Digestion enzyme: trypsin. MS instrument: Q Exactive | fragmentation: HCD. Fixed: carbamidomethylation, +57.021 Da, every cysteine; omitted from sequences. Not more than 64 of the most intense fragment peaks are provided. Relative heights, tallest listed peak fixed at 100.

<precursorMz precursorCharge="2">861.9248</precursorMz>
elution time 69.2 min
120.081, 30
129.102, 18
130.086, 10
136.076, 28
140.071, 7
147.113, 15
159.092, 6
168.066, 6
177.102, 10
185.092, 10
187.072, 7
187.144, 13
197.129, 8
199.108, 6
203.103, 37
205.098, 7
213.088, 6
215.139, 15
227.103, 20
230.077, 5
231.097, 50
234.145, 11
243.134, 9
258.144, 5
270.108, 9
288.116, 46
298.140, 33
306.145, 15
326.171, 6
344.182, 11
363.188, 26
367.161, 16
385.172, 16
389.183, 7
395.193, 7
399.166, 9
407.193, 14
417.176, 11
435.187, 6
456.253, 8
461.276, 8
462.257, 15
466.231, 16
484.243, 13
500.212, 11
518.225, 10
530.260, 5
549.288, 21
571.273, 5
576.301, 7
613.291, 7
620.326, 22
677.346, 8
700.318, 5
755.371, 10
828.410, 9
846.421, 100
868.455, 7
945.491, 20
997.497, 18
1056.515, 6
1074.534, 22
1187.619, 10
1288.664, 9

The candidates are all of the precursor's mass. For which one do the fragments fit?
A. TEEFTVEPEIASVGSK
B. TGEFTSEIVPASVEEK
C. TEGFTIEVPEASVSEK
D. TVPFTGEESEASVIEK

Choice C, TEGFTIEVPEASVSEK.

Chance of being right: 0.99
Fragment matches: 120.08 immonium F, 129.10 y1-H2O+, 130.09 y1-NH3+, 147.11 y1+, 177.10 internal GF-CO, 187.07 internal EG, 187.14 internal TI-CO, 197.13 internal VP, 199.11 internal PE-CO, 203.10 a2+, 205.10 internal GF, 213.09 b2-H2O+, 215.14 internal TI, 227.10 internal PE, 231.10 b2+, 243.13 internal IE, 258.14 y2-H2O+, 270.11 b3-H2O+, 288.12 b3+, 298.14 internal PEA, 306.15 internal GFT, 326.17 internal EVP, 344.18 internal TIE, 363.19 y3+, 385.17 internal PEAS, 407.19 a4+, 417.18 b4-H2O+, 435.19 b4+, 462.26 y4+, 484.24 internal PEASV, 518.23 b5-H2O+, 549.29 y5+, 571.27 internal PEASVS, 620.33 y6+, 828.41 y8-H2O+, 846.42 y8+, 945.49 y9+, 1056.52 y10-H2O+, 1074.53 y10+, 1187.62 y11+, 1288.66 y12+